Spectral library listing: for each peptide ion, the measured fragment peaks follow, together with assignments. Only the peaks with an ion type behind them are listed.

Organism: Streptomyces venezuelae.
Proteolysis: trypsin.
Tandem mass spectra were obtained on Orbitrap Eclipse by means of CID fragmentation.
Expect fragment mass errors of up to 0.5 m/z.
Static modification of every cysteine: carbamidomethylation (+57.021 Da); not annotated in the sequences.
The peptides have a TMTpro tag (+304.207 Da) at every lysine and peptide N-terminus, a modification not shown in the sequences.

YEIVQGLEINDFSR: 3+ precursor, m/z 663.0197
<peaks>
(262.14,62) = y2
(409.25,87) = y3
(469.35,116) = b5^2+
(524.35,190) = y4
(525.75,225) = y9^2+
(554.27,993) = b7^2+
(581.02,115) = y10-H2O^2+
(589.81,476) = y10^2+
(597.42,47) = b2
(609.92,48) = b8-H2O^2+
(618.88,999) = b8^2+
(638.34,632) = y5
(675.49,182) = b9^2+
(710.49,429) = b3
(734.46,53) = y6-NH3
(751.49,520) = y6
(752.45,75) = y6 isotope
(790.05,92) = b11^2+
(809.52,416) = b4
(863.53,299) = b12^2+
(880.52,630) = y7
(881.52,68) = y7 isotope
(898.03,48) = b13-H2O^2+
(937.58,300) = b5
(938.54,67) = b5 isotope
(993.58,123) = y8
(994.67,206) = b6
(1033.58,72) = y9-NH3
(1050.59,322) = y9
(1051.67,60) = y9 isotope
(1178.65,61) = y10
(1236.80,76) = b8
</peaks>
Estimated probability: 99%

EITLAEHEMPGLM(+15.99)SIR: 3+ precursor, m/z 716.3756
<peaks>
(549.98,284) = b7^2+
(594.00,171) = y10^2+
(614.54,999) = b8^2+
(648.47,56) = b3
(680.07,671) = b9^2+
(761.52,63) = b4
(789.58,445) = y7
(790.56,137) = y7 isotope
(832.65,64) = b5
(833.66,22) = b5 isotope
(887.25,35) = b13^2+
(920.55,205) = y8
(961.62,236) = b6
(962.62,101) = b6 isotope
(1049.58,161) = y9
(1050.60,80) = y9 isotope
(1186.67,31) = y10
(1187.62,19) = y10 isotope
</peaks>
Estimated probability: 99%

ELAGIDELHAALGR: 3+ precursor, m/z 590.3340
<peaks>
(232.22,68) = y2
(312.77,433) = y6^2+
(345.31,115) = y3
(369.33,293) = y7^2+
(416.32,480) = y4
(424.85,278) = y8-H2O^2+
(433.93,303) = y8^2+
(487.41,912) = y5
(488.40,78) = y5 isotope
(491.31,270) = y9^2+
(516.89,63) = b7^2+
(547.54,167) = b2
(573.39,35) = b8^2+
(576.45,111) = y11^2+
(584.37,215) = precursor-H2O^3+
(611.93,43) = y12^2+
(618.47,239) = b3
(624.44,999) = y6
(625.43,122) = y6 isotope
(641.91,706) = b9^2+
(675.45,483) = b4
(676.56,66) = b4 isotope
(677.52,513) = b10^2+
(713.03,333) = b11^2+
(737.51,186) = y7
(769.49,199) = b12^2+
(788.58,354) = b5
(798.18,123) = b13^2+
(866.60,81) = y8
(903.64,344) = b6
(904.47,52) = b6 isotope
(981.65,260) = y9
(982.55,31) = y9 isotope
(1032.65,411) = b7
(1033.61,53) = b7 isotope
(1145.75,427) = b8
(1146.72,47) = b8 isotope
</peaks>
Estimated probability: 99%